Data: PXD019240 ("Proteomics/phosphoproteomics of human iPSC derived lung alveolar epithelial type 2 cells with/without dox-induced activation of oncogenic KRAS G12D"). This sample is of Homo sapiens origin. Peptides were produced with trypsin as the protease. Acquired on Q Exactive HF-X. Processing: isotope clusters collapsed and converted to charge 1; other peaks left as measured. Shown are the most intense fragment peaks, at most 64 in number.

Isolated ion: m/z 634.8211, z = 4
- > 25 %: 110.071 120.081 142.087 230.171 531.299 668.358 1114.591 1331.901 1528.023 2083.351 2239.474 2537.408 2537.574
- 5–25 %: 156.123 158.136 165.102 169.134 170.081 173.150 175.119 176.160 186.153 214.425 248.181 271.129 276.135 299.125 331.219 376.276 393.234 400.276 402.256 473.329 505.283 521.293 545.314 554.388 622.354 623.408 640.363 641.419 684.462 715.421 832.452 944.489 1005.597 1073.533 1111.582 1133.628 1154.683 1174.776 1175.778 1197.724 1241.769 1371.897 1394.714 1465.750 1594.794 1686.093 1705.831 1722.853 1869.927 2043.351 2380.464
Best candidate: [TMT6plex]-TAEHFQEAMEESK[TMT6plex]THFR (prob. 90%)
PTMs: a TMT 6/10/11-plex tag on the N-terminus and a TMT 6/10/11-plex tag on K13 | Chemical formula: C105[13C]8H172N28[15N]2O34S | Calculated mass: 2535.2582 Da | Error: -1.1 ppm | Matched intensity: 39% | Backbone bonds with an ion: 6 of 16 | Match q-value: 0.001 | Neutral mass: 2535.255 Da
Interpreted peaks:
110.07,imm. H
120.08,imm. F
175.12,y1
230.17,tag ion
331.22,b1
402.26,b2
531.30,b3
640.36,a4
668.36,b4
1133.63,y7